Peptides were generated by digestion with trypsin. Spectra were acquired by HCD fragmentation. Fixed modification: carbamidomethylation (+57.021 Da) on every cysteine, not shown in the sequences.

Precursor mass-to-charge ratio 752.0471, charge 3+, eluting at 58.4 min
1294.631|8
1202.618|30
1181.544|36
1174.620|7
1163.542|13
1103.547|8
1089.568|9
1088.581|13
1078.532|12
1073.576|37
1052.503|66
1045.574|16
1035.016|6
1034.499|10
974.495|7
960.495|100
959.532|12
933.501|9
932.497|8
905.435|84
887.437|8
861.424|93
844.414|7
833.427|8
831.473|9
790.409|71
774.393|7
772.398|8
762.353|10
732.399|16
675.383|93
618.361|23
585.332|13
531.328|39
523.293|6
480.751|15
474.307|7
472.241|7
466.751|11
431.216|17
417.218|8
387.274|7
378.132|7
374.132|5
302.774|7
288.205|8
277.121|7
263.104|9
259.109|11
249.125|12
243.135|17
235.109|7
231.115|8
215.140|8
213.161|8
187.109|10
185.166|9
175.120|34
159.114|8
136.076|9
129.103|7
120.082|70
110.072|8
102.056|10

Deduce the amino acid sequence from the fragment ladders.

The precursor at m/z 752.0471 with charge 3+ has a neutral mass of 2253.119 Da.

The y ladder begins at 19.018 (water plus a proton) and is read from the C-terminus:
y1 175.120: +156.102 = R
y2 288.205: +113.085 = L/I
y3 387.274: +99.069 = V
y4 474.307: +87.033 = S
y5 531.328: +57.021 = G
y6 618.361: +87.033 = S
y7 675.383: +57.022 = G
y8 790.409: +115.026 = D
y9 905.435: +115.026 = D
y10 1052.503: +147.068 = F
y11 1181.544: +129.041 = E
y12 1294.631: +113.087 = L/I
MH+ minus the last y ion: 959.50 = a gap, not read here

b fragments, read from the N-terminus, starting with one proton (1.007):
b2 187.109: +186.102 = possibly S + V
b 861.424: +674.315 = a gap, not read here
b 960.495: +99.071 = V
b 1073.576: +113.081 = L/I
b 1202.618: +129.042 = E

What the steps support is (186.102 Da)(674.315 Da)VLEFDDGSGSVLR; they leave the rest open. Each L may be isoleucine.

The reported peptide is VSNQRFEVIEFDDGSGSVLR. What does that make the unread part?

186.102: VS, 186.100 by calculation
674.315: NQRFE, 674.314 by calculation
Whole peptide: calculated 2253.103 Da, measured 2253.119.

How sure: confident
Annotated peaks: imm E (102.056) | imm F (120.082) | a2+ (159.114) | y1+ (175.120) | internal VI-CO (185.166) | b2+ (187.109) | internal VI (213.161) | internal IE-CO (215.140) | internal FD-CO (235.109) | internal IE (243.135) | internal FE-CO (249.125) | internal FE-H2O (259.109) | internal FD (263.104) | internal FE (277.121) | y2+ (288.205) | internal FDD (378.132) | y3+ (387.274) | b7++ (431.216) | b8-NH3++ (472.241) | y4+ (474.307) | b8++ (480.751) | y5+ (531.328) | y6+ (618.361) | y7+ (675.383) | y8-H2O+ (772.398) | y8+ (790.409) | a7+ (833.427) | b7+ (861.424) | y9-H2O+ (887.437) | y9+ (905.435) | a8+ (932.497) | a8+ 13C (933.501) | b8+ (960.495) | y10+ (1052.503) | b9+ (1073.576) | y11-H2O+ (1163.542) | a10+ (1174.620) | y11+ (1181.544) | b10+ (1202.618) | y12+ (1294.631)